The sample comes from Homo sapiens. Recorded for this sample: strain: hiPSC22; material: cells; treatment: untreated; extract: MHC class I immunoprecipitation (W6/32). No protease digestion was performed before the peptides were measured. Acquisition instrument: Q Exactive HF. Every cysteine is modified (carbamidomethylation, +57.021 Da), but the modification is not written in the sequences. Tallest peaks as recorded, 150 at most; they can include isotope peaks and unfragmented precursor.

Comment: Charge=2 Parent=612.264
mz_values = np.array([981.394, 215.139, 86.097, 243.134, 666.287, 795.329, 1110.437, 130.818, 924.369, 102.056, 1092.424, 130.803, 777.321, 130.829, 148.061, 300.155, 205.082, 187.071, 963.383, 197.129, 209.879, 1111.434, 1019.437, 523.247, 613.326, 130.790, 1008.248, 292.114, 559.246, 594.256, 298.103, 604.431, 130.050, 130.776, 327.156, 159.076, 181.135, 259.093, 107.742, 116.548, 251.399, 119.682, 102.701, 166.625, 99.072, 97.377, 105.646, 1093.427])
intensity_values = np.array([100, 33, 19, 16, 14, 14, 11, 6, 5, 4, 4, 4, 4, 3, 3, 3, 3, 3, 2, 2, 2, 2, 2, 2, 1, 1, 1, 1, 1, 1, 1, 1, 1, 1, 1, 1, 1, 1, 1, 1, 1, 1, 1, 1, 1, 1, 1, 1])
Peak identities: 148.061 [y(1) +E], 205.082 [y(2) +G], 292.114 [y(3) +S], 666.287 [y(6) +SRM], 795.329 [y(7) +E], 924.369 [y(8) +E], 981.394 [y(9) +G], 1110.437 [y(10) +E], 243.134 [b(2) +LE], 300.155 [b(3) +G], 1019.437 [b(9)], 130.050 [y(1)-H2O], 187.071 [y(2)-H2O], 777.321 [y(7)-H2O], 963.383 [y(9)-H2O], 1092.424 [y(10)-H2O], 215.139 [a(2)], 259.093 [int. EE], 86.097 [immonium L/I], 102.056 [immonium E], 1093.427 [y(10)-H2O M+1], 1111.434 [y(10) M+1]
Matches:
- LEGEESRMSGE, 99%
Modified residues: none | Elemental formula: C47H78N14O22S | Calculated mass: 1222.5136 Da | Intensity explained: 87% | Backbone bonds with an ion: 8 of 10 | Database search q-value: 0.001 | Measured neutral mass: 1222.513 Da | Order not fixed by the main ion series: S6-M8